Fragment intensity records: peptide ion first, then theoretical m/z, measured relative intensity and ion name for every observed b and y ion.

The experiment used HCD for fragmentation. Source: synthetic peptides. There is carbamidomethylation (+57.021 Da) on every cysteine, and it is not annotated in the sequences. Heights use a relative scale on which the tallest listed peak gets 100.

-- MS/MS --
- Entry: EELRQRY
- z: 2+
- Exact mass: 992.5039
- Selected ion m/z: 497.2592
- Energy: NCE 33
# m/z rel_int Ion
182.081 36 y1
259.092 15 b2
338.182 12 y2
368.217 100 y5++
406.722 67 b6++
432.738 19 y6++
466.241 23 y3
528.278 9 b4
656.336 5 b5

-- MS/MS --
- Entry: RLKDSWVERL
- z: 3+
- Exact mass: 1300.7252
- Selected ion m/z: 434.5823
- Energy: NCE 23
# m/z rel_int Ion
132.102 6 y1
257.161 15 b4++
258.661 8 y4++
270.192 3 b2
288.203 6 y2
300.677 13 b5++
351.700 7 y5++
393.716 26 b6++
395.216 4 y6++
398.287 9 b3
417.246 61 y3
443.251 11 b7++
507.772 3 b8++
513.314 14 b4
516.314 100 y4
600.346 12 b5
702.393 18 y5
786.426 6 b6
789.425 9 y6
904.452 2 y7

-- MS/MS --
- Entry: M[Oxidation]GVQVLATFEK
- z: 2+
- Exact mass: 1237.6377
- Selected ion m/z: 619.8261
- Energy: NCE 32
# m/z rel_int Ion
147.113 13 y1
205.064 60 b2
304.133 100 b3
423.224 24 y3
432.191 17 b4
468.263 2 y8++
524.271 31 y4
531.260 10 b5
595.309 44 y5
644.344 3 b6
708.393 69 y6
715.381 2 b7
807.461 52 y7
816.428 1 b8
935.520 73 y8
1034.588 10 y9
1091.609 14 y10